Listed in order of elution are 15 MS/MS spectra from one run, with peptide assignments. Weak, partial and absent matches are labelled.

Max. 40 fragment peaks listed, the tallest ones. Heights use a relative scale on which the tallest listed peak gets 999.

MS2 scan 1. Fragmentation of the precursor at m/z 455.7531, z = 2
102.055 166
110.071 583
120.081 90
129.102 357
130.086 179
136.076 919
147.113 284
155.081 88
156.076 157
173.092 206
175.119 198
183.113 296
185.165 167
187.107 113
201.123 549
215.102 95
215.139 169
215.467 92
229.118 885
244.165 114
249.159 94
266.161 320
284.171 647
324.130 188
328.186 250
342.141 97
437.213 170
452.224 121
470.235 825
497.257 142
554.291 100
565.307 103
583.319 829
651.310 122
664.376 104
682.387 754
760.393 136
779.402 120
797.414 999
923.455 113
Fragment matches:
147.113,y1 +K
284.171,y2 +H
470.235,y4 +GE
583.319,y5 +I
682.387,y6 +V
797.414,y7 +D
229.118,b2 +ID
328.186,b3 +V
129.102,y1-H2O
130.086,y1-NH3
266.161,y2-H2O
452.224,y4-H2O
565.307,y5-H2O
664.376,y6-H2O
779.402,y7-H2O
201.123,a2
187.107,internal-DV-CO
215.102,internal-DV
324.130,internal-GEH
437.213,internal-IGEH
102.055,immonium E
110.071,immonium H
Best hit: IDVIGEHK
P(correct): 98%
Monoisotopic mass: 909.4920 Da
Neutral mass: 909.492 Da
Order taken from the database: G5-E6

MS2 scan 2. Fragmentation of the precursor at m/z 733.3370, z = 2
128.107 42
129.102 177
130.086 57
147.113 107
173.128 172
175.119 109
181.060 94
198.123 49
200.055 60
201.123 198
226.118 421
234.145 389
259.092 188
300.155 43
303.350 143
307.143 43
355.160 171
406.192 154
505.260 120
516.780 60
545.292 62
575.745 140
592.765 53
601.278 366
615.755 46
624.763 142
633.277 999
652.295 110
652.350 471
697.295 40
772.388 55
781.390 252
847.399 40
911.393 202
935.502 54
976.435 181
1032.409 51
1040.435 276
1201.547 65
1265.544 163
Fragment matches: -
Best hit: no confident match
Neutral mass: 1464.659 Da

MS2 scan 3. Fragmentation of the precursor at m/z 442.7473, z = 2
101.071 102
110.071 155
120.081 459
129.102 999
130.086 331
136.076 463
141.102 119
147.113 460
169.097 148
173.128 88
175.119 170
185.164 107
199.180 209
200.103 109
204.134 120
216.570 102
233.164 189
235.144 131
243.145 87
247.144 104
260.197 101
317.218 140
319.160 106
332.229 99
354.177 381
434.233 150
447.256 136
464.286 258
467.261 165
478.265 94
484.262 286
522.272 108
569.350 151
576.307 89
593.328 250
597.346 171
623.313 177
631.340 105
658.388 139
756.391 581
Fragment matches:
147.113,y1 +K
260.197,y2 +L
317.218,y3 +G
464.286,y4 +F
593.328,y5 +E
756.391,y6 +Y
129.102,y1-H2O
130.086,y1-NH3
447.256,y4-NH3
576.307,y5-NH3
434.233,p-NH3++
120.081,immonium F
136.076,immonium Y
Best hit: KYEFGLK
P(correct): 98%
Monoisotopic mass: 883.4804 Da
Neutral mass: 883.480 Da
Order taken from the database: none

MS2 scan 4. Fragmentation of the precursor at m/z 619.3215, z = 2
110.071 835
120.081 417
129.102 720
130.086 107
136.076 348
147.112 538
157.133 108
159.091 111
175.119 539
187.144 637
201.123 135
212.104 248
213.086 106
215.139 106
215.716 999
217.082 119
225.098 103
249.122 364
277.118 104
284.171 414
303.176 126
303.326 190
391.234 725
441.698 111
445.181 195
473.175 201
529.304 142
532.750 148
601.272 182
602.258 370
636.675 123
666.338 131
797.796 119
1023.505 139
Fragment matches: -
Best hit: no confident match
Neutral mass: 1236.628 Da

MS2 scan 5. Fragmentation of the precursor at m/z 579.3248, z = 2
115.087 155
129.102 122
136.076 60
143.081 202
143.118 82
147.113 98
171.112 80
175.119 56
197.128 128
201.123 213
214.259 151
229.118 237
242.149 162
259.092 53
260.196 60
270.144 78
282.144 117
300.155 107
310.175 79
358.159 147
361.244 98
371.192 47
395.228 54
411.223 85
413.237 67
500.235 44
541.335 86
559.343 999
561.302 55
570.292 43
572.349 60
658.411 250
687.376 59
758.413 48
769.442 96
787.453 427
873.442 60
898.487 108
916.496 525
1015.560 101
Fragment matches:
147.113,y1 +K
260.196,y2 +L
361.244,y3 +T
559.343,y5 +PT
658.411,y6 +V
787.453,y7 +E
916.496,y8 +E
1015.560,y9 +V
143.081,b2 +AA
242.149,b3 +V
371.192,b4 +E
500.235,b5 +E
129.102,y1-H2O
541.335,y5-H2O
769.442,y7-H2O
898.487,y8-H2O
115.087,a2
143.118,internal-AV-CO
171.112,internal-AV
197.128,internal-VP
201.123,internal-VE-CO
229.118,internal-VE
259.092,internal-EE
282.144,internal-AVE-H2O
300.155,internal-AVE
358.159,internal-VEE
413.237,internal-PTTL
Best hit: AAVEEVPTTLK
P(correct): 99%
Monoisotopic mass: 1156.6340 Da
Neutral mass: 1156.635 Da
Order taken from the database: P7-T8

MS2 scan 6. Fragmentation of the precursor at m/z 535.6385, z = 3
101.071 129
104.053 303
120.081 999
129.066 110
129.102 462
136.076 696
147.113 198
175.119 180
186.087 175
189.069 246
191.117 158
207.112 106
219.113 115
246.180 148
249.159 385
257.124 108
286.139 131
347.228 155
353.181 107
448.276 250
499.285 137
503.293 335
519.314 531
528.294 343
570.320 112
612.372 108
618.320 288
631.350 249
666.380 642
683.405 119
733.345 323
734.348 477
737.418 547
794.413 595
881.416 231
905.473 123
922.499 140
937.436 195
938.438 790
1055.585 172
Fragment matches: -
Best hit: no peptide assigned
Neutral mass: 1603.894 Da

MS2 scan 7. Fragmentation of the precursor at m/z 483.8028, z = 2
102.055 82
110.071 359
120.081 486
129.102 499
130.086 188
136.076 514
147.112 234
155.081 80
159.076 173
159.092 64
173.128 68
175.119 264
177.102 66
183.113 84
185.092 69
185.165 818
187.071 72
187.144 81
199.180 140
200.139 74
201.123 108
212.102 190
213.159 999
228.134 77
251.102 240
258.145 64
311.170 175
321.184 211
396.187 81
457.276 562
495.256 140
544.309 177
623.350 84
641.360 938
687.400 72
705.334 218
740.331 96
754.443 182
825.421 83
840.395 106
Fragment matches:
147.112,y1 +K
457.276,y4 +PNV
544.309,y5 +S
641.360,y6 +P
321.184,y6++
754.443,y7 +I
213.159,b2 +VL
129.102,y1-H2O
130.086,y1-NH3
623.350,y6-H2O
185.165,a2
185.092,internal-PS
212.102,internal-PN
311.170,internal-PNV
396.187,internal-PSPN
495.256,internal-PSPNV
Best hit: VLIPSPNVK
P(correct): 95%
Monoisotopic mass: 965.5910 Da
Neutral mass: 965.591 Da
Order taken from the database: V1-L2, P6-V8

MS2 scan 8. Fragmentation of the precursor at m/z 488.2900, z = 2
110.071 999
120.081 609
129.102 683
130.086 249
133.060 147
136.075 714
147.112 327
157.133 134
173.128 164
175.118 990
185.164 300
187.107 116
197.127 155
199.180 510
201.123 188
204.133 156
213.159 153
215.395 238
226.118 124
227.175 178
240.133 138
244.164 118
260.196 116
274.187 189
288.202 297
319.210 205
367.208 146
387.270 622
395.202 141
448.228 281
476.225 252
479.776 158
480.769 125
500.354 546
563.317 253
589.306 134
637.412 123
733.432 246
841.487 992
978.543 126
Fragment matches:
175.118,y1 +R
274.187,y2 +V
387.270,y3 +I
500.354,y4 +I
637.412,y5 +H
319.210,y5++
476.225,b4
589.306,b5 +I
197.127,a2
448.228,a4
479.776,p-NH3++
110.071,immonium H
Best hit: [Gln->pyro-Glu]-QLNHIIVR
P(correct): 85%
Monoisotopic mass: 974.5661 Da
Neutral mass: 974.565 Da
Order taken from the database: Q1-N3

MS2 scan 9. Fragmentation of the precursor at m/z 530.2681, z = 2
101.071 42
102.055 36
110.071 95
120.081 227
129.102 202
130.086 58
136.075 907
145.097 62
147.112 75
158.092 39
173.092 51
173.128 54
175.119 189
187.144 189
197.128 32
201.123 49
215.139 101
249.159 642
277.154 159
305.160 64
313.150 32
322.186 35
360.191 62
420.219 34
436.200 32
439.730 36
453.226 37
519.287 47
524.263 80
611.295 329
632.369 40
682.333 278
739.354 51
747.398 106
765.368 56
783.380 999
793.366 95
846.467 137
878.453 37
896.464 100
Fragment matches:
175.119,y1 +R
322.186,y2 +F
453.226,y3 +M
524.263,y4 +A
611.295,y5 +S
682.333,y6 +A
783.380,y7 +T
896.464,y8 +L
277.154,b2 +YL
158.092,y1-NH3
305.160,y2-NH3
436.200,y3-NH3
765.368,y7-H2O
878.453,y8-H2O
439.730,y8-H2O++
360.191,b3-H2O
249.159,a2
145.097,internal-TA-CO
173.092,internal-TA
187.144,internal-LT-CO
197.128,internal-LT-H2O
215.139,internal-LT
120.081,immonium F
136.075,immonium Y
Best hit: YLTASAMFR
P(correct): 99%
Monoisotopic mass: 1058.5219 Da
Neutral mass: 1058.522 Da
Order taken from the database: none

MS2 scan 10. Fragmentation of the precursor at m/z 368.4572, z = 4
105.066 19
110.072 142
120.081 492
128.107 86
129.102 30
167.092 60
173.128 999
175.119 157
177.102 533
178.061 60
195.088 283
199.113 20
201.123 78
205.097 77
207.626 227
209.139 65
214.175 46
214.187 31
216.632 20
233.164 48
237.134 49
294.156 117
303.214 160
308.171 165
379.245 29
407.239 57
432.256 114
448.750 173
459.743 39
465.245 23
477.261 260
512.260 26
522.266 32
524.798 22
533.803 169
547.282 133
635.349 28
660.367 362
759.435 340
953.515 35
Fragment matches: -
Best hit: no confident match
Neutral mass: 1469.800 Da

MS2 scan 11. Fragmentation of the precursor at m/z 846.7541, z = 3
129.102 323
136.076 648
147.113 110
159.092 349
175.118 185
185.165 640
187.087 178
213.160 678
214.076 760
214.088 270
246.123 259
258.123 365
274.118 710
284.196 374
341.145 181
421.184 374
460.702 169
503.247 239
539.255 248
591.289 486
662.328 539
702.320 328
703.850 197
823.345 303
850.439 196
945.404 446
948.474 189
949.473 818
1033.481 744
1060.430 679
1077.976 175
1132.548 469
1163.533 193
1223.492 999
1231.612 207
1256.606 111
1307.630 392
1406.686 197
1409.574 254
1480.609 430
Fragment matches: -
Best hit: none found
Neutral mass: 2537.240 Da
Seems to contain ions of: LVAWYDNEYGYSGR/2 at m/z 846.89, with y1 175.118, b2 213.160, b3 284.196, y5 539.255, y6 702.320, y8 945.404, y9 1060.430, y10 1223.492, y11 1409.574, y12 1480.609

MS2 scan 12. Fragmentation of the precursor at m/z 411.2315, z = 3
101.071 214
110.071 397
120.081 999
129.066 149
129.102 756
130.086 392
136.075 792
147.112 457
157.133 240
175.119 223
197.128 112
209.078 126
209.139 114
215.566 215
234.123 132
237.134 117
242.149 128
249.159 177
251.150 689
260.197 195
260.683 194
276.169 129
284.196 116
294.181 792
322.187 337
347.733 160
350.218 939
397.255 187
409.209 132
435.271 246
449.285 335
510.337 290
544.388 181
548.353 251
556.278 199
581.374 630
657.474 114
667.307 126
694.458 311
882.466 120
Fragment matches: -
Best hit: not identified
Neutral mass: 1230.673 Da

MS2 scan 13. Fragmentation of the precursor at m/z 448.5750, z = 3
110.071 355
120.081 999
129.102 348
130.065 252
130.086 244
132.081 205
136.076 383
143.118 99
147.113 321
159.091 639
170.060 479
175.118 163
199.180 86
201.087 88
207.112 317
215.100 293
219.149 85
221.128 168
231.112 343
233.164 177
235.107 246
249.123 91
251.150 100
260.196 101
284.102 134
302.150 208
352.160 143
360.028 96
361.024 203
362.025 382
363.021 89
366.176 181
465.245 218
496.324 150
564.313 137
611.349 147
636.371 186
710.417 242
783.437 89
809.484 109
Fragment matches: -
Best hit: no reliable match
Neutral mass: 1342.703 Da

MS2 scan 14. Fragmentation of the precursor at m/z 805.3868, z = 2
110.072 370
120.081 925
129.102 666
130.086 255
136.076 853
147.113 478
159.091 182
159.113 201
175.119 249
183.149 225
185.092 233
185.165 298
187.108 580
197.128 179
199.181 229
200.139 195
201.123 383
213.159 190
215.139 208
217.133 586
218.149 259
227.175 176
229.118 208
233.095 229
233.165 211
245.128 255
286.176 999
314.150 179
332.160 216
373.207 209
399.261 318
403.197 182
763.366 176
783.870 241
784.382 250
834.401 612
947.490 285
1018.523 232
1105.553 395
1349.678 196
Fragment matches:
147.113,y1 +K
763.366,y6
834.401,y7 +A
947.490,y8 +I
1018.523,y9 +A
1105.553,y10 +S
1349.678,y12 +PF
129.102,y1-H2O
130.086,y1-NH3
233.095,a2
314.150,internal-PFS-H2O
332.160,internal-PFS
403.197,internal-PFSA
120.081,immonium F
Best hit: EMPFSAIALENMEK
P(correct): 95%
Monoisotopic mass: 1608.7528 Da
Neutral mass: 1608.759 Da
Order taken from the database: E1-M2, P3-F4, L9-E13

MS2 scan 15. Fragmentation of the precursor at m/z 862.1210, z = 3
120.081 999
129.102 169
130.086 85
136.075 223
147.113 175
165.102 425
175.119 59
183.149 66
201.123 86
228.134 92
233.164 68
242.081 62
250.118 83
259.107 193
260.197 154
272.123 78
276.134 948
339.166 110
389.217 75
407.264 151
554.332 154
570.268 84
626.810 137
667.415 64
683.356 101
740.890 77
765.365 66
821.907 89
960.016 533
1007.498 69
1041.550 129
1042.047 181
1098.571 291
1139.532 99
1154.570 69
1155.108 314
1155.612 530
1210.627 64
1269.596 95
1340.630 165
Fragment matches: -
Best hit: unknown
Neutral mass: 2583.341 Da

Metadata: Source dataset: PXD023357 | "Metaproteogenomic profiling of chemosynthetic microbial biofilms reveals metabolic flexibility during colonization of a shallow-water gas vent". The sample: organism: microbial mat metagenome (Epsilon- and Gammaproteobacteria); material: filamentous microbial biofilm; setting: shallow-water marine gas vent, about 3 m depth; extract: total protein, Laemmli buffer and urea, in-gel trypsin digest; method: label-free nanoLC-MS/MS, C18, Q Exactive HF, data-dependent acquisition. The digest was prepared with trypsin.